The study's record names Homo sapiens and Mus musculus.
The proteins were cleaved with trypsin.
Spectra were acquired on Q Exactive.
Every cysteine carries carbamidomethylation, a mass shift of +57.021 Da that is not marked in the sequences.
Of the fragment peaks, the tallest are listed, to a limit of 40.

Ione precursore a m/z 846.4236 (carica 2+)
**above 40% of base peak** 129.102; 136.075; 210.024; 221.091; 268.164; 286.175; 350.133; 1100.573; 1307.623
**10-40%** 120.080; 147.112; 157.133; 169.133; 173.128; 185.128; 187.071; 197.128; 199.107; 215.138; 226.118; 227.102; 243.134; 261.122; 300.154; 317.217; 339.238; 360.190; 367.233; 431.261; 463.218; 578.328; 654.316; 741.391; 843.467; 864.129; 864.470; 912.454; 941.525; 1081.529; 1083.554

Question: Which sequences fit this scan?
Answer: YGELEPYVYFNKGL [confident]

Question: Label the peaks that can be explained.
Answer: 120.080 is Imm-F | 136.075 is Imm-Y | 221.091 is b2 | 300.154 is internal GEL | 317.217 is y3 | 350.133 is b3 | 360.190 is internal PYV | 431.261 is y4 | 463.218 is b4 | 578.328 is y5 | 741.391 is y6 | 1083.554 is y9-17 | 1100.573 is y9

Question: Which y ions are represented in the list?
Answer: y3, y4, y5, y6 and y9.

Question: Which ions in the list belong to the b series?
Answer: b2, b3 and b4.

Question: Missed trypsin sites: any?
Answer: 1, C-terminal to K12.

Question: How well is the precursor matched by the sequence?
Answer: Calculated m/z: 846.4194; error: +4.9 ppm.